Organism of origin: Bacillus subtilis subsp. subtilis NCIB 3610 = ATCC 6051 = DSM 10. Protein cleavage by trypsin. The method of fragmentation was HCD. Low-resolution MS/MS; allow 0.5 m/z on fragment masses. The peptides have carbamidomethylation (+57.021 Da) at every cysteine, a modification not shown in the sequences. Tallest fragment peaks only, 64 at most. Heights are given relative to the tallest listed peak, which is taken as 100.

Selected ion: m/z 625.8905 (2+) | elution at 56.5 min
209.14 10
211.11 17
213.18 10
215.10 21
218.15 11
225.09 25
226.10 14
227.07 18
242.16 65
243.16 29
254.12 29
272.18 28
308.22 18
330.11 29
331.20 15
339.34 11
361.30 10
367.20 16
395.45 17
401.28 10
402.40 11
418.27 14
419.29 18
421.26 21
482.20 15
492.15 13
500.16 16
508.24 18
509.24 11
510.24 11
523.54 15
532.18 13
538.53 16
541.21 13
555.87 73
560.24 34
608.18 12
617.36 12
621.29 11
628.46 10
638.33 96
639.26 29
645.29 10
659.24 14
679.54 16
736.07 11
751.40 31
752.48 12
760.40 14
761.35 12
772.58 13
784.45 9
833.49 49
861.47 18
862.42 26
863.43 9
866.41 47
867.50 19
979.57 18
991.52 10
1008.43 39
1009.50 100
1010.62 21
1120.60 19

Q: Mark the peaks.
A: y2+ +AK at 218.15; y5+ +PII at 541.21; y6+ +P at 638.33; y7+ +L at 751.40; y8+ +D at 866.41; y9+ +L at 979.57; b3+ +GIT at 272.18; b5+ +LD at 500.16; y6-NH3+ at 621.29; b3-H2O+ at 254.12; b4-H2O+ at 367.20; b5-H2O+ at 482.20; y6+ 13C at 639.26; y7+ 13C at 752.48; y8+ 13C at 867.50

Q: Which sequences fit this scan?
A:
* GITLDLPPIIAK (prob. 99%)

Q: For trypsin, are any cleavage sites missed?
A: No site was missed.